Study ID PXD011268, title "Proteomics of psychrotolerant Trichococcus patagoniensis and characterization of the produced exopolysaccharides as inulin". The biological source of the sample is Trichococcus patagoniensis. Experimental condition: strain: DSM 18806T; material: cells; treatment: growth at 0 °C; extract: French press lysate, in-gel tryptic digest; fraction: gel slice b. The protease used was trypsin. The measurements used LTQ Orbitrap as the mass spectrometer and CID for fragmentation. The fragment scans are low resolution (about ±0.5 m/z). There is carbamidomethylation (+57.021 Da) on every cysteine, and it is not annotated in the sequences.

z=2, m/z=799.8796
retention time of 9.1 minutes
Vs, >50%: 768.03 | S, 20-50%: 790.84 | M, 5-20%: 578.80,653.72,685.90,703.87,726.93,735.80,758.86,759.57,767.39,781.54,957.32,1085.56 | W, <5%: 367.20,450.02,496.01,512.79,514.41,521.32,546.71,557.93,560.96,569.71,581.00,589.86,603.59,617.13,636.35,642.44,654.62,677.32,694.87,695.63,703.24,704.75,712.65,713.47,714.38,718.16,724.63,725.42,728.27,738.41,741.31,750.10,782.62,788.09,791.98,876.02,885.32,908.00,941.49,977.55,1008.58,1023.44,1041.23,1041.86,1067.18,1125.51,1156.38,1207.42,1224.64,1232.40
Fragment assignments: 514.41 (y4); 642.44 (y5 +K); 521.32 (y8++ +RNE); 578.80 (y9++ +D); 685.90 (y11++ +VD); 957.32 (b8); 1085.56 (b9 +K); 1232.40 (b10 +M[+15.9949]); 726.93 (b12++ +GY); 790.84 (parent-H2O++)
Ranked matches:
  VEVDDRNEKM[+15.9949]GYK: 99%
Elemental formula: C66H107N19O25S | Matched intensity: 24% | Bonds covered: 7 of 12 | Source protein: Threonine--tRNA ligase (thrS, A0A2T5IQX5) | Neutral mass: 1597.745 Da